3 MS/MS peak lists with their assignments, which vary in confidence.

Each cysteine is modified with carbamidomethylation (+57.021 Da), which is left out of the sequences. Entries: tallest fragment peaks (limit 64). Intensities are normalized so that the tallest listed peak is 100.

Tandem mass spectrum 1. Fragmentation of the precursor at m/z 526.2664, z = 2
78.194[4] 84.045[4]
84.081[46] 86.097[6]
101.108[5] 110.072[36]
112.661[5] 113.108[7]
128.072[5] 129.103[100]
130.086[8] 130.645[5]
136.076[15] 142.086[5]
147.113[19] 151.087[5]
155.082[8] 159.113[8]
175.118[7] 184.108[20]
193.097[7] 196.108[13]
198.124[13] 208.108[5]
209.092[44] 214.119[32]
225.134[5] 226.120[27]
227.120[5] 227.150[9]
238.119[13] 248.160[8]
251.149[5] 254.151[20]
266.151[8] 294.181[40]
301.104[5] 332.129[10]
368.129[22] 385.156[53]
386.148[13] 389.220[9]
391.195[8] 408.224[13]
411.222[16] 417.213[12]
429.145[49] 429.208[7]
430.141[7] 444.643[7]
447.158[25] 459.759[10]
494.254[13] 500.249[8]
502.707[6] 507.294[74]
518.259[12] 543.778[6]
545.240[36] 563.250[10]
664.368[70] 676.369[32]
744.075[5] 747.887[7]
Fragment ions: none
Putative peptide: unknown

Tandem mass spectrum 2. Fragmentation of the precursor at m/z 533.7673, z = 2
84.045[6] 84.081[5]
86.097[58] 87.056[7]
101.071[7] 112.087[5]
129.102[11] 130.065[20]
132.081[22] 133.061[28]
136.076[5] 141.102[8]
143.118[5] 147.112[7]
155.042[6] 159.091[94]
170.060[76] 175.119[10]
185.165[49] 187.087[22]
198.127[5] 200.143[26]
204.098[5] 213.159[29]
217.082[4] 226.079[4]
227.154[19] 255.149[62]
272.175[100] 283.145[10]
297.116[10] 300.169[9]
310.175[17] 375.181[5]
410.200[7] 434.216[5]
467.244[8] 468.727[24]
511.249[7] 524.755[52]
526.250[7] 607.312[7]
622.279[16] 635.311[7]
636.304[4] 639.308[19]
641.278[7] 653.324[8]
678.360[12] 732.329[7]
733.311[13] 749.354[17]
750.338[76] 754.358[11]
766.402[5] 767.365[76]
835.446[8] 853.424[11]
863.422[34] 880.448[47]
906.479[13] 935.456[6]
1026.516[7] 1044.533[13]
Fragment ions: 147.112 y1 +K, 653.324 y5, 767.365 y6 +N, 880.448 y7 +I, 300.169 b2 +WI, 129.102 y1-H2O, 635.311 y5-H2O, 636.304 y5-NH3, 749.354 y6-H2O, 750.338 y6-NH3, 375.181 y6-H2O 2+, 863.422 y7-NH3, 272.175 a2, 524.755 parent-H2O 2+, 84.045 immonium E-H2O, 84.081 immonium K-NH3, 86.097 immonium L/I, 87.056 immonium N, 136.076 immonium Y, 159.091 immonium W
Putative peptide: WINDVYEK
Estimated confidence: low

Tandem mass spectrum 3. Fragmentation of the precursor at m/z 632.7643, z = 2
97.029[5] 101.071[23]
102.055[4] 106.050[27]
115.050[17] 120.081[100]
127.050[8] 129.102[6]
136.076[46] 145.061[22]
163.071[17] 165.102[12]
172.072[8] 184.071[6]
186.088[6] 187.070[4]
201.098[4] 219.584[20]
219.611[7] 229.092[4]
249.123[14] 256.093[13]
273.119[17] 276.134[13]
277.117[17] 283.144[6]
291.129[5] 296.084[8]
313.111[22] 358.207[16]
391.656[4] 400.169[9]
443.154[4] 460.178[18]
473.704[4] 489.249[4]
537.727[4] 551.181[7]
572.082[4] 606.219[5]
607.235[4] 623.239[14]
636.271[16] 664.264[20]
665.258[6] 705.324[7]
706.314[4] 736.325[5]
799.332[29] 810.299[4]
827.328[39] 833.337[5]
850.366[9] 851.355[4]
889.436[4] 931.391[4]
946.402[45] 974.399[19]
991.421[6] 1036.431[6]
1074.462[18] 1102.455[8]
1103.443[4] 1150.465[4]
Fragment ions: none
Putative peptide: no confident match

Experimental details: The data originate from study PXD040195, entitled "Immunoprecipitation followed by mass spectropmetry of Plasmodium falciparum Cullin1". The sample analysed here came from Plasmodium falciparum 3D7. Immunoprecipitation–mass spectrometry was used to identify interacting partners of Plasmodium falciparum cullin-1. GFP-Trap pull-downs from parasites expressing endogenously GFP-tagged PfCullin-1 were compared with pull-downs from a GFP-expressing control line, in three independent experiments. Sample conditions: material: parasite lysate (asexual erythrocytic stages); genotype: GFP-expressing control; treatment: GFP-Trap immunoprecipitation; time: asynchronous culture; medium: RPMI 1640-albumax with human erythrocytes; extract: GFP-Trap eluate, in-gel tryptic digest. The proteins were cleaved with trypsin. Peptides were fragmented with HCD and the spectra were recorded on Q Exactive HF.